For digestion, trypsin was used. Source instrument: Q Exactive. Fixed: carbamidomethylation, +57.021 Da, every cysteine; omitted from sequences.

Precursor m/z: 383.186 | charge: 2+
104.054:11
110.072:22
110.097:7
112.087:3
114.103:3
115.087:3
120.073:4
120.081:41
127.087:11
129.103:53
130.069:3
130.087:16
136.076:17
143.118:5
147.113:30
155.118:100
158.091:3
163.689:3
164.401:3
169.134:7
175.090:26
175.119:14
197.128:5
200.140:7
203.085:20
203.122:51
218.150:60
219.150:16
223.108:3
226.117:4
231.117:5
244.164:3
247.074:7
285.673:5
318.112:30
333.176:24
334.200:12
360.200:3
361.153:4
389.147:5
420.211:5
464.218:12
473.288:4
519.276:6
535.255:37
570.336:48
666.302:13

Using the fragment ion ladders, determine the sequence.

At charge 2+, a precursor m/z of 383.186 gives a neutral mass of 764.357 Da.

Reading the y ions from the C-terminus, with water plus a proton (19.018) as the start:
y1 147.113: +128.095 = K
y2 218.150: +71.037 = A
y3 333.176: +115.026 = D
y4 464.218: +131.042 = M
y5 535.255: +71.037 = A
y6 666.302: +131.047 = M
Intact peptide (MH+) less the final y ion: 99.06 = V

The assignment is VMAMDAK, and calculation gives its mass as 764.356 Da.

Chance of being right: 0.99
Fragment matches: 104.054 is imm M, 129.103 is y1-H2O, 130.087 is y1-NH3, 147.113 is y1, 200.140 is y2-H2O, 203.122 is a2, 218.150 is y2, 231.117 is b2, 318.112 is internal AMD, 333.176 is y3, 389.147 is internal AMDA, 464.218 is y4, 535.255 is y5, 666.302 is y6